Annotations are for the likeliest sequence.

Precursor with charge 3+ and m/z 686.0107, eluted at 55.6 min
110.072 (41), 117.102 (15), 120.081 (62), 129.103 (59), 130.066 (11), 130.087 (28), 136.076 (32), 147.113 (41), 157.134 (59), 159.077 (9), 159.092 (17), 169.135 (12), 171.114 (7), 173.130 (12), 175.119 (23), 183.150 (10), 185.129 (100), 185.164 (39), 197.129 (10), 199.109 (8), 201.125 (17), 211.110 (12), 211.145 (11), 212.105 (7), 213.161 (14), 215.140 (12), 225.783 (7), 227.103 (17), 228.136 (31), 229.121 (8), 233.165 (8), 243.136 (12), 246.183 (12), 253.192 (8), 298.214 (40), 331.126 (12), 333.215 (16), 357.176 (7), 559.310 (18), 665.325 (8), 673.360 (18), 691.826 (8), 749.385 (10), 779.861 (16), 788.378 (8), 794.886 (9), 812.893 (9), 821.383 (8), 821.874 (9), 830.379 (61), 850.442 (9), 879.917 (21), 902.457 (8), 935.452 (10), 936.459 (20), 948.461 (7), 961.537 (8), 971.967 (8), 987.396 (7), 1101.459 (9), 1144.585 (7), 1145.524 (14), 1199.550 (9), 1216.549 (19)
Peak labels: none made
Proposed sequence: unassigned
Neutral mass: 2055.010 Da

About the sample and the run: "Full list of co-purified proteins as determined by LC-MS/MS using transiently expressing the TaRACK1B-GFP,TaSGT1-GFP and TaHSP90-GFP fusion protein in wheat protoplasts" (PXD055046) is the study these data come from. Origin (species): Triticum aestivum. Experimental condition: material: protoplasts; genotype: transient expression of TaSGT1-GFP; treatment: bait TaSGT1-GFP; time: 16 h after transfection; extract: immunoprecipitation eluate. Peptides were generated by digestion with trypsin. Fragmentation | HCD.